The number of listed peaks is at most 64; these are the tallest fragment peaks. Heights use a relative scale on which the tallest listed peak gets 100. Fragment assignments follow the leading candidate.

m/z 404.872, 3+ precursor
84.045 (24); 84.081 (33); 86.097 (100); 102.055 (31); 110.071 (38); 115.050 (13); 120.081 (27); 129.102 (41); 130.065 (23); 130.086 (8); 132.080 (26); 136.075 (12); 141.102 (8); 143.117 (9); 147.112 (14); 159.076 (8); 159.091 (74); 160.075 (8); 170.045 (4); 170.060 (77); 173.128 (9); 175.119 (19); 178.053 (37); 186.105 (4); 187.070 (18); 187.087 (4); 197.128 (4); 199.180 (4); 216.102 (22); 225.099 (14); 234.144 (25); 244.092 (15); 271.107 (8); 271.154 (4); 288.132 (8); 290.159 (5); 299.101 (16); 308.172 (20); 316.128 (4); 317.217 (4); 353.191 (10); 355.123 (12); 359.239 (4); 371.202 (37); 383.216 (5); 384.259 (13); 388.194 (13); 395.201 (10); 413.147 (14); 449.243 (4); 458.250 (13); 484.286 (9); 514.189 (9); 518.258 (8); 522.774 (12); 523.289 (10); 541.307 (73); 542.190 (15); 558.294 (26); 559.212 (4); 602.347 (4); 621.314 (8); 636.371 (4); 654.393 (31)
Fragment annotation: 147.112 y1; 234.144 y2; 371.202 y3; 186.105 y3^2; 484.286 y4; 541.307 y5; 271.154 y5^2; 654.393 y6; 449.243 y9^2; 316.128 b2; 559.212 b5; 129.102 y1-H2O; 130.086 y1-NH3; 353.191 y3-H2O; 383.216 y7-H2O^2; 288.132 a2; 244.092 EGG internal; 308.172 GIH internal; 395.201 GIHS internal; 84.045 immonium E-H2O; 84.081 immonium K-NH3; 86.097 immonium L/I; 102.055 immonium E; 110.071 immonium H; 159.091 immonium W
Ranking: {"WEGGELGIHSK": "99%"}
PTMs: none
Calculated monoisotopic mass: 1211.5935 Da
Matched intensity: 53%
Bonds covered: 7 of 10
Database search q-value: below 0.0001
Species: Amycolatopsis mediterranei

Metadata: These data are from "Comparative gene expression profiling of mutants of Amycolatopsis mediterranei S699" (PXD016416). The biological material was derived from Amycolatopsis mediterranei S699. Experimental condition: material: cells. The sample was digested using trypsin. Data acquired on Q Exactive.